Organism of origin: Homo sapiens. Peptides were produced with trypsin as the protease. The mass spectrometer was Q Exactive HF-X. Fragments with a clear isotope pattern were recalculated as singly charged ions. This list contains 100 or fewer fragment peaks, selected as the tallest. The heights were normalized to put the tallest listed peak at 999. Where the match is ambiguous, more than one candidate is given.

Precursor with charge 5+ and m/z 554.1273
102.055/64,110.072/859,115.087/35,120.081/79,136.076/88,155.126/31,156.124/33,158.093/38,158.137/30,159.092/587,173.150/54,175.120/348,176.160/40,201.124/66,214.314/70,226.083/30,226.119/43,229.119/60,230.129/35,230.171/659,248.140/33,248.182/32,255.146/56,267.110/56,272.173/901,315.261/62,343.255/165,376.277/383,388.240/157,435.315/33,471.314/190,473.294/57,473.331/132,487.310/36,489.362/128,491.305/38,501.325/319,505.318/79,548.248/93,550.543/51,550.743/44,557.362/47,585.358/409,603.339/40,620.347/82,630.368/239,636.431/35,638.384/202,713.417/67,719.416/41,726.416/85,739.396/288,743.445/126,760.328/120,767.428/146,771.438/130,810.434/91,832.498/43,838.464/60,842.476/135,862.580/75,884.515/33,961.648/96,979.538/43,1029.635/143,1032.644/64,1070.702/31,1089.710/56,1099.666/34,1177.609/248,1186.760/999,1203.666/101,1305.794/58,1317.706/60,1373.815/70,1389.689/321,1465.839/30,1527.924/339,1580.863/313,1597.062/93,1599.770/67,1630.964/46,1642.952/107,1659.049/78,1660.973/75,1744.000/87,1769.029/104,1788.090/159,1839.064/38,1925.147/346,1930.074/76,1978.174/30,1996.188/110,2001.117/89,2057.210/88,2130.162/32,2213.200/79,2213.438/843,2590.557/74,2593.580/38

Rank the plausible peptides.
1. [TMT6plex]-LQNWAHEK[TMT6plex]DPQVK[TMT6plex]EK[TMT6plex]	high, 99%

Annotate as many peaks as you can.
102.055 → imm E
110.072 → imm H
159.092 → imm W
230.171 → cleaved tag
315.261 → a1
343.255 → b1
376.277 → y1
471.314 → b2
487.310 → y2-H2O
505.318 → y2
557.362 → a3
585.358 → b3
739.396 → int. HEK[TMT6plex]D
743.445 → a4
771.438 → b4
842.476 → b5
862.580 → y3
961.648 → y4
979.538 → b6
1089.710 → y5
1186.760 → y6
1465.839 → b8
1580.863 → b9
1659.049 → y8
1788.090 → y9
1925.147 → y10
1978.174 → y11-H2O
1996.188 → y11

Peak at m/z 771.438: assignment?
mz=771.438; ion=b4; description=the first 4 residues (LQNW), charge 1+

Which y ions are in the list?
y1, y2, y3, y4, y5, y6, y8, y9, y10 and y11.

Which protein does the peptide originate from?
Vacuolar protein sorting-associated protein 11 homolog (VPS11, Q9H270), residues 631 to 645.

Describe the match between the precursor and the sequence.
The theoretical m/z is 554.1273, which gives an error of +0.1 ppm.